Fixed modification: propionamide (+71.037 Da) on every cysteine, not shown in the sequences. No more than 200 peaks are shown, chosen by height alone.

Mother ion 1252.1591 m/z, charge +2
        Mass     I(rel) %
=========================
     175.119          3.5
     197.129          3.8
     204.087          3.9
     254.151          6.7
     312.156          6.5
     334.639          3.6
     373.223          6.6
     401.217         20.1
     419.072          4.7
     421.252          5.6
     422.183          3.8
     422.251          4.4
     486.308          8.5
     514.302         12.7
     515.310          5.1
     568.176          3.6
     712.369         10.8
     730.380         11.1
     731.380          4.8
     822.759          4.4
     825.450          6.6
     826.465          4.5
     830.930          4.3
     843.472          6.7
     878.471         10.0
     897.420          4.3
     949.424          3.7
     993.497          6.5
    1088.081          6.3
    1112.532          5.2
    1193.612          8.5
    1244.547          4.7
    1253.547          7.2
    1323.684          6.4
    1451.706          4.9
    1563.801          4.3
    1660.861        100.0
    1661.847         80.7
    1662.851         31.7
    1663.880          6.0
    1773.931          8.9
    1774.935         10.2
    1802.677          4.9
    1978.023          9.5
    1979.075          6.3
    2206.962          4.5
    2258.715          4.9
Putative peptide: DTLPVGFIPIQETVDTQEVVFR [0.90]
Mods: none | Calculated monoisotopic mass: 2502.3006 Da | Precursor mass error: +1.2 ppm | Matched intensity: 52% | Bond coverage: 9 of 21 | Protein's organism: Mus musculus | Observed mass: 2502.304 Da | Order not fixed by the main ion series: D1-V5, G6-F7, I10-E12, T13-V14, T16-V19, V20-F21
Annotated peaks: 175.119 y1, 197.129 internal PV, 254.151 internal PVG, 312.156 b3-H2O, 401.217 internal PVGF, 421.252 y3, 514.302 internal PVGFI, 515.310 internal PVGFI isotope, 712.369 b7-H2O, 730.380 b7, 731.380 b7 isotope, 825.450 b8-H2O, 830.930 y14++, 878.471 y7, 993.497 y8, 1193.612 y10, 1563.801 y13, 1660.861 y14, 1773.931 y15, 1774.935 y15 isotope, 1978.023 y17

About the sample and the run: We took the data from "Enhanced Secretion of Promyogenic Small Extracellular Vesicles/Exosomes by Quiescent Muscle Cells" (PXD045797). Biological source: Mus musculus. Exosome pellets from ultracentrifugation, lysed, 50 µg run on SDS-PAGE, lanes cut into 10 slices, reduced, alkylated, in-gel trypsin digest, C18 tip desalting; nanoLC on PepMap C18 25 cm column, 60 min gradient, Orbitrap Exploris 240. Experimental condition: strain: C2C12A2 myoblast subclone; material: small extracellular vesicles (exosomes) from culture supernatant; extract: ultracentrifugation exosome pellet, SDS-PAGE in-gel trypsin digest. Protein cleavage by trypsin. MS/MS on Orbitrap Exploris 240, fragmentation by HCD.